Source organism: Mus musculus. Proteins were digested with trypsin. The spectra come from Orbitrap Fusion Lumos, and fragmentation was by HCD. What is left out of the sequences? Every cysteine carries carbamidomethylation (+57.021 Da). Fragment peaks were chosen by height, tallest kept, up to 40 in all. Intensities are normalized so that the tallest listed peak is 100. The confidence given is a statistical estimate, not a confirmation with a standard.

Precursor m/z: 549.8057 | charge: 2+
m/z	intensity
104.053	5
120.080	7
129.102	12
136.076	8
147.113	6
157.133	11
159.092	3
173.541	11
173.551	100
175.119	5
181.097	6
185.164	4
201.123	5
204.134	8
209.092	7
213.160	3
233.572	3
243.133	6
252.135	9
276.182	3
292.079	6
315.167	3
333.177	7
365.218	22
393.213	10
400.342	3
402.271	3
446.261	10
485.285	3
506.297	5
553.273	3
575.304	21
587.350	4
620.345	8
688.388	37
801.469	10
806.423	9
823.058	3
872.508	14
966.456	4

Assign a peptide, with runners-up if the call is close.
EPALLELEGK [confident]

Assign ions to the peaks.
mz,ion
147.113,y1
204.134,y2
333.177,y3
446.261,y4
575.304,y5
688.388,y6
801.469,y7
872.508,y8
485.285,y9 2+
129.102,y1-H2O
315.167,y3-H2O
209.092,b2-H2O
393.213,b4-H2O
506.297,b5-H2O

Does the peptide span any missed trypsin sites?
Zero missed sites.

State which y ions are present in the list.
y1, y2, y3, y4, y5, y6, y7, y8 and y9.

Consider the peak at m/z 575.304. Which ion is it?
m/z 575.304 is due to y5, that is, the last 5 residues (ELEGK), charge 1+.

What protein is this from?
Adenylyl cyclase-associated protein 1 (Cap1, P40124), residues 317 to 326.